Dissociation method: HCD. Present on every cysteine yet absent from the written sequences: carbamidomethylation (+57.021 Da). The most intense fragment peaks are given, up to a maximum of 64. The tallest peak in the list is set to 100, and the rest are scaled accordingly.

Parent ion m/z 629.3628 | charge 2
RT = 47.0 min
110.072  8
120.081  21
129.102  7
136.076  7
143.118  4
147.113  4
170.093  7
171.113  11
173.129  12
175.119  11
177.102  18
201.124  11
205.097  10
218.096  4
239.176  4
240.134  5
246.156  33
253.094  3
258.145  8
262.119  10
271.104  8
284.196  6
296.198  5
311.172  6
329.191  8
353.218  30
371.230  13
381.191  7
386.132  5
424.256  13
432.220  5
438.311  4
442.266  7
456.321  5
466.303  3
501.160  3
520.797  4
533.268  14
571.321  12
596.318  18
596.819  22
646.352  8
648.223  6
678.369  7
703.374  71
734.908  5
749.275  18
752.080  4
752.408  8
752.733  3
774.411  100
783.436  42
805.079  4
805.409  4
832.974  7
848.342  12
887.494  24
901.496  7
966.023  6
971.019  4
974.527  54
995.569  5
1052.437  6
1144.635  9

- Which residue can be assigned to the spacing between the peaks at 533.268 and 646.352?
  Gap: 113.084 | Match: leucine or isoleucine (L/I) | Residue mass: 113.084

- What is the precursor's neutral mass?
  1256.711 Da, calculated as (m/z − 1.00728) × 2.

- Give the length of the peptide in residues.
  13 residues in total.

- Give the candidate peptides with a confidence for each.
  IGISIAGLTADAR
How sure: 0.99

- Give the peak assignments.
  143.118 a2 | 171.113 b2 | 173.129 IS-CO internal | 175.119 y1 | 201.124 IS internal | 240.134 GIS-H2O internal | 246.156 y2 | 258.145 GIS internal | 284.196 b3 | 353.218 b4-H2O | 371.230 b4 | 432.220 y4 | 466.303 b5-H2O | 533.268 y5 | 646.352 y6 | 703.374 y7 | 774.411 y8 | 887.494 y9 | 974.527 y10 | 1144.635 y12

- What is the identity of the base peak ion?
  The peak at m/z 774.411 is the ion y8, which here means the last 8 residues (AGLTADAR), charge 1+.

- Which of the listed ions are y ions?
  y1, y2, y4, y5, y6, y7, y8, y9, y10 and y12.